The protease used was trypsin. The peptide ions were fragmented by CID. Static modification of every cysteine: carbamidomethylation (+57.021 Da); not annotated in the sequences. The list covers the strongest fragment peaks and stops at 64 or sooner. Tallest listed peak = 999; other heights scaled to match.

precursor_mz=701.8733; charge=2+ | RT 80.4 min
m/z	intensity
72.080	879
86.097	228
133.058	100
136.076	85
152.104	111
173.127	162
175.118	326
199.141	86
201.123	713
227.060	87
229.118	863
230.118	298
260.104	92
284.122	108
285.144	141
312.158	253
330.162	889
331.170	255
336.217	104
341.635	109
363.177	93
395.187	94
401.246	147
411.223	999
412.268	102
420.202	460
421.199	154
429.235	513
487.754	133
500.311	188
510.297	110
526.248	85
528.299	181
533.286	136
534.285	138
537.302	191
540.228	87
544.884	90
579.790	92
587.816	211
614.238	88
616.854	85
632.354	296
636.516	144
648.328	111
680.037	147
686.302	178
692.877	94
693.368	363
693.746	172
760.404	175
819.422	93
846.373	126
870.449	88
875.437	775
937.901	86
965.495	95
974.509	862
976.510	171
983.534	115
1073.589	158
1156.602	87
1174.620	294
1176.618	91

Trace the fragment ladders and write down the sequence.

Taking the precursor at m/z 701.8733 with its charge of 2+, we get a neutral mass of 1401.732 Da.

Reading from the C-terminal end, the y series starts at water plus a proton (19.018):
y1 175.118: +156.100 = R
y3 363.177: +188.059 = a gap consistent with G + M
y4 420.202: +57.025 = G
y5 533.286: +113.084 = L/I
y6 632.354: +99.068 = V
y7 760.404: +128.050 = Q
y8 875.437: +115.033 = D
y9 974.509: +99.072 = V
y10 1073.589: +99.080 = V
y11 1174.620: +101.031 = T
Last y -> MH+ (whole peptide): 228.12 = a gap consistent with D + L/I, or E + V

b ions: N-terminus first, starting mass one proton (1.007):
b2 229.118: +228.111 = a gap consistent with D + L/I, or E + V, or M + P
b3 330.162: +101.044 = T
b4 429.235: +99.073 = V
b5 528.299: +99.064 = V
b 870.449: +342.150 = residues not identified by this step
b 983.534: +113.085 = L/I

Combined: (228.111 Da)TVVDQVLG(188.059 Da)R. These steps give only the mass of each gap. Any L could be I.

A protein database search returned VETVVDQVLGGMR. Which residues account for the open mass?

228.111 Da is VE, whose residues add up to 228.111.
188.059 Da is GM, whose residues add up to 188.062.
The whole peptide comes to 1401.729 Da, against 1401.732 measured.

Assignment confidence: secure, 99%
Peak labels: 411.223: b4-H2O, 330.162: b3, 72.080: imm. V, 229.118: b2, 974.509: y9, 875.437: y8, 201.123: a2, 429.235: b4, 420.202: y4, 693.368: p-NH3++, 175.118: y1, 632.354: y6, 1174.620: y11, 312.158: b3-H2O, 86.097: imm. L/I, 587.816: y11++, 537.302: y10++, 528.299: b5, 760.404: y7, 1073.589: y10, 533.286: y5, 487.754: y9++, 983.534: b9, 510.297: b5-H2O, 692.877: p-H2O++, 363.177: y3, 870.449: b8, 1156.602: y11-H2O